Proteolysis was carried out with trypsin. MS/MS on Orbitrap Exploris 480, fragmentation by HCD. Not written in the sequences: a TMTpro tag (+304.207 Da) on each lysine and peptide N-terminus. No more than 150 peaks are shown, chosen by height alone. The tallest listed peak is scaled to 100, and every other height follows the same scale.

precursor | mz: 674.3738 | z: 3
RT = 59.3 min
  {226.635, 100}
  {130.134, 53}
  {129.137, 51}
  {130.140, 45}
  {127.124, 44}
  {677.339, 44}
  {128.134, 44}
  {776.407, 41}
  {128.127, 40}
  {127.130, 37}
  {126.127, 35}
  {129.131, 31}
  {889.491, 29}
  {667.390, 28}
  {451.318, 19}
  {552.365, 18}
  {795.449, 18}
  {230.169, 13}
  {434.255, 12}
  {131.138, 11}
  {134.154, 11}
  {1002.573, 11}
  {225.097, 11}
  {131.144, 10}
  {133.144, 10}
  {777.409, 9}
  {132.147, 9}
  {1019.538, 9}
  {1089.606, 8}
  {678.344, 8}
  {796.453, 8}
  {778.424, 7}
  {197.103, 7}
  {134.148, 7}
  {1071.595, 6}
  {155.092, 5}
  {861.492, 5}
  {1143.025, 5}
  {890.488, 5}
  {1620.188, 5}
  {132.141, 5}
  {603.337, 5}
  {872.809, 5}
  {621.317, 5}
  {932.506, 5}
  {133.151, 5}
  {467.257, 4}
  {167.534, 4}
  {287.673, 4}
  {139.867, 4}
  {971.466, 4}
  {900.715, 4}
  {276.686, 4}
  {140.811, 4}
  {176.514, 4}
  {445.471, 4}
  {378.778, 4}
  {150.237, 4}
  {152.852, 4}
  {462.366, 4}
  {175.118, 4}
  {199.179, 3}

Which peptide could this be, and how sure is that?
1. EQDVLLSHQDTK: 99%

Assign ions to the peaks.
y1 451.318, y2 552.365, y2^2 276.686, y3 667.390, y4 795.449, y5 932.506, y6 1019.538, b1 434.255, b3 677.339, b4 776.407, b5 889.491, b6 1002.573, b7 1089.606, y4-NH3 778.424, b7-H2O 1071.595, a5 861.492, int(SH-CO) 197.103, int(SH) 225.097, reporter 126.127, reporter 127.124, reporter 127.130, reporter 128.127, reporter 128.134, reporter 129.131, reporter 129.137, reporter 130.134, reporter 130.140, reporter 131.138, reporter 131.144, reporter 132.141, reporter 132.147, reporter 133.144, reporter 133.151, reporter 134.148, reporter 134.154, b3 M+1 678.344, b4 M+1 777.409, y4 M+1 796.453, b5 M+1 890.488